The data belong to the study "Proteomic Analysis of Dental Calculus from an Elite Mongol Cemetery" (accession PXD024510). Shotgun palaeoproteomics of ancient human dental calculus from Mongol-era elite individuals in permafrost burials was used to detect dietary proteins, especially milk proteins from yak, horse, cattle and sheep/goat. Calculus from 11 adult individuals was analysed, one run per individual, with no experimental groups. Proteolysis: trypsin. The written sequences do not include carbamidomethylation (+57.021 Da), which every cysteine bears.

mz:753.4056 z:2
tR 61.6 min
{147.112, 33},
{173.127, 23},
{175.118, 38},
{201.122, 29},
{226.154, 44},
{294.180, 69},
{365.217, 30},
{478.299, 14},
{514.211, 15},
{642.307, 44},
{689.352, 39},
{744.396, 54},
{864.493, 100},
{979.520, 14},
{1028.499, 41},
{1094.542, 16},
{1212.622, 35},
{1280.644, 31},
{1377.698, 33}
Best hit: KPSVDDPFAALAFK
Confidence: confident, 99%
Runners-up: none found
PTMs: none
Matched intensity: 87%
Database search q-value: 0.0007
Fragment ions:
- y1, 147.112
- b2, 226.154
- y2, 294.180
- y3, 365.217
- y4, 478.299
- internal PSVDD, 514.211
- b6, 642.307
- y13++, 689.352
- p-H2O++, 744.396
- y8, 864.493
- y9, 979.520
- b10, 1028.499
- y10, 1094.542
- b12, 1212.622
- y12, 1280.644
- y13, 1377.698